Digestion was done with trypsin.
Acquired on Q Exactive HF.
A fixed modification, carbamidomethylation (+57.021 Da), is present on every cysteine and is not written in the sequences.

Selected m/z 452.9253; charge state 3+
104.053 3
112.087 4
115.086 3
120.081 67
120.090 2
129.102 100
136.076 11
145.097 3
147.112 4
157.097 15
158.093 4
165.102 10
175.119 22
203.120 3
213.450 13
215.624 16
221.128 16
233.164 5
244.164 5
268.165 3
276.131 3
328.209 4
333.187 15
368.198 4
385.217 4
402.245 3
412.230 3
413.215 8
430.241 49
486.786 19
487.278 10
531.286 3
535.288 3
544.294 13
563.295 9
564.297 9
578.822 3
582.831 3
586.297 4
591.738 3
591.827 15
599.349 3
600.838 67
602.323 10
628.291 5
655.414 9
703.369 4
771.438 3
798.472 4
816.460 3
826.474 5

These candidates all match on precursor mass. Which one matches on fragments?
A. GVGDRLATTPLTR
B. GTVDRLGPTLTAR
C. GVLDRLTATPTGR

Candidate C, GVLDRLTATPTGR. Matches among the b and y ions: 4 for A, 2 for B and 14 for C.

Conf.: 99%
Ion assignments:
175.12,y1+
333.19,y3+
430.24,y4+
215.62,y4++
531.29,y5+
602.32,y6+
703.37,y7+
816.46,y8+
486.79,y9++
544.29,y10++
600.84,y11++
157.10,b2+
826.47,b8+
591.83,b12++
158.09,y1-NH3+
412.23,y4-H2O+
413.22,y4-NH3+
535.29,y10-H2O++
582.83,b12-H2O++
129.10,a2+
385.22,internal-LDR
112.09,imm R-NH3